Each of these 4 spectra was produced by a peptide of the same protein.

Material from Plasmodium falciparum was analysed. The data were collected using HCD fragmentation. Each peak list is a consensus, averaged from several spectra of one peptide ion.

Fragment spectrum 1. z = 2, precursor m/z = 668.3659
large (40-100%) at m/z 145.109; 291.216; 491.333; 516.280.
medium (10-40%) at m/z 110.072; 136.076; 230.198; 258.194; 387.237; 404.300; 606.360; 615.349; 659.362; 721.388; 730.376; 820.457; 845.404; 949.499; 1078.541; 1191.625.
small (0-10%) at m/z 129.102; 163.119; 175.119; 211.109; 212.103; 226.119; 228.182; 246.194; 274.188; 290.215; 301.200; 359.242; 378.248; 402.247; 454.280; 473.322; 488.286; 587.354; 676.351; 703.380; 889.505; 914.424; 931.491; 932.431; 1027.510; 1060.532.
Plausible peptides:
#1 (+144.10)-LEEVDDSLK(+144.10): very strong
Matched peaks: 291.216 [y1], 404.300 [y2], 491.333 [y3], 606.360 [y4], 721.388 [y5], 820.457 [y6], 949.499 [y7], 1078.541 [y8], 258.194 [b1], 387.237 [b2], 516.280 [b3], 615.349 [b4], 730.376 [b5], 845.404 [b6], 932.431 [b7], 274.188 [y1-17], 473.322 [y3-18], 703.380 [y5-18], 931.491 [y7-18], 1060.532 [y8-18], 914.424 [b7-18], 1027.510 [b8-18], 230.198 [a1], 359.242 [a2], 488.286 [a3], 587.354 [a4], 659.362 [parent-18^2], 145.109 [intact tag]

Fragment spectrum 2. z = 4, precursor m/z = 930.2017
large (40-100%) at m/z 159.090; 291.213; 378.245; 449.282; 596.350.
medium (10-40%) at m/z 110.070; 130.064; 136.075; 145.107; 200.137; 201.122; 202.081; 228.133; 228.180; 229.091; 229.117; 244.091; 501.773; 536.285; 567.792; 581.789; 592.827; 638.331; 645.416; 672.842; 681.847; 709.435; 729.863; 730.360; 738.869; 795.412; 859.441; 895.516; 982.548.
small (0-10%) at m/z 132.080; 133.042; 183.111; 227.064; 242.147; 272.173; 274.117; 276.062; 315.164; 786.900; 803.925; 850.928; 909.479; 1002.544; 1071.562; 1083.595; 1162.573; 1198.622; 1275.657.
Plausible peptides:
#1 (+144.10)-LK(+144.10)DENNC(+57.02)ISNLQVEDQGNC(+57.02)DTSWIFASK(+144.10): very strong
Matched peaks: 291.213 [y1], 378.245 [y2], 449.282 [y3], 596.350 [y4], 709.435 [y5], 895.516 [y6], 982.548 [y7], 1083.595 [y8], 1198.622 [y9], 645.416 [b3], 1002.544 [b6], 501.773 [b6^2], 1162.573 [b7], 581.789 [b7^2], 1275.657 [b8], 638.331 [b8^2], 681.847 [b9^2], 738.869 [b10^2], 795.412 [b11^2], 859.441 [b12^2], 672.842 [b9-18^2], 729.863 [b10-18^2], 730.360 [b10-17^2], 786.900 [b11-17^2], 850.928 [b12-17^2], 183.111 [internal IS-18], 200.137 [internal NL-28], 201.122 [internal IS], 202.081 [internal SN], 228.133 [internal NL], 229.091 [internal NN], 229.117 [internal VE], 242.147 [internal LQ], 244.091 [internal EN], 274.117 [internal C(+57.02)I], 276.062 [internal C(+57.02)D], 315.164 [internal ISN], 133.042 [imm. C(cam)], 159.090 [imm. W], 145.107 [intact tag]

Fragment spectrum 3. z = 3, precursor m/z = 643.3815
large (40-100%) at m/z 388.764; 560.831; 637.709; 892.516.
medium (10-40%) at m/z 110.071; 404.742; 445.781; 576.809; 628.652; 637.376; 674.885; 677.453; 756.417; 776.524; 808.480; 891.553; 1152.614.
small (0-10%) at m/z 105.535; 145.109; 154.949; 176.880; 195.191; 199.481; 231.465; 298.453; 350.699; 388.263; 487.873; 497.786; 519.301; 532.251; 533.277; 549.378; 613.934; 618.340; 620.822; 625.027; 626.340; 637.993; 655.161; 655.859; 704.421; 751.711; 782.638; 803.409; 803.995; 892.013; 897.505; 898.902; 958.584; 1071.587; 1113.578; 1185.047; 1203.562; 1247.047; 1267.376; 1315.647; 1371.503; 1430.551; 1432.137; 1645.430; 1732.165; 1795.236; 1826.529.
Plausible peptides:
#1 (+144.10)-K(+144.10)YIDTQDVNK(+144.10)K(+144.10): very strong
Matched peaks: 677.453 [y3], 776.524 [y4], 388.764 [y4^2], 891.553 [y5], 560.831 [y7^2], 618.340 [y8^2], 674.885 [y9^2], 756.417 [y10^2], 808.480 [b4], 404.742 [b4^2], 519.301 [b6^2], 1152.614 [b7], 576.809 [b7^2], 626.340 [b8^2], 637.376 [parent-18^3], 637.709 [parent-17^3], 145.109 [intact tag]

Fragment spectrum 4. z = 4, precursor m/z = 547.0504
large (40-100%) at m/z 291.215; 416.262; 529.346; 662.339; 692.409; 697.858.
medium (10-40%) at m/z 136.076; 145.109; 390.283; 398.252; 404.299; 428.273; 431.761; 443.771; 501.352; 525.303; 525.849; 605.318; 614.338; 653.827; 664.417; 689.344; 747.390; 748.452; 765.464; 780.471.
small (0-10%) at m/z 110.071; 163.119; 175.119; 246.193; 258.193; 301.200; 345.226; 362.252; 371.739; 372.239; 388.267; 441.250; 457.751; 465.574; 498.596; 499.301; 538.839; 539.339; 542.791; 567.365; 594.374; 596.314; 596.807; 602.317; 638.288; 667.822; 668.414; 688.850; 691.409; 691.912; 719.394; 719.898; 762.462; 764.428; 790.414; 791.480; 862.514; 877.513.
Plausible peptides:
#1 (+144.10)-ISALYVANC(+57.02)YK(+144.10)GEHK(+144.10): very strong
Matched peaks: 291.215 [y1], 428.273 [y2], 614.338 [y4], 443.771 [y5^2], 525.303 [y6^2], 605.318 [y7^2], 662.339 [y8^2], 697.858 [y9^2], 465.574 [y9^3], 747.390 [y10^2], 498.596 [y10^3], 258.193 [b1], 345.226 [b2], 416.262 [b3], 529.346 [b4], 692.409 [b5], 791.480 [b6], 862.514 [b7], 596.807 [y7-17^2], 653.827 [y8-17^2], 688.850 [y9-18^2], 689.344 [y9-17^2], 398.252 [b3-18], 388.267 [a3], 501.352 [a4], 664.417 [a5], 542.791 [parent-17^4], 110.071 [imm. H], 136.076 [imm. Y], 145.109 [intact tag]

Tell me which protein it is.
Serine-repeat antigen protein 5 (SERA5, Q9TY95).

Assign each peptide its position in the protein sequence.
LEEVDDSLK (430-438), LKDENNCISNLQVEDQGNCDTSWIFASK (575-602), ISALYVANCYKGEHK (619-633), KYIDTQDVNKK (935-945).

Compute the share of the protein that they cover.
Residues covered: 63; residues in the protein: 997; coverage: 6%.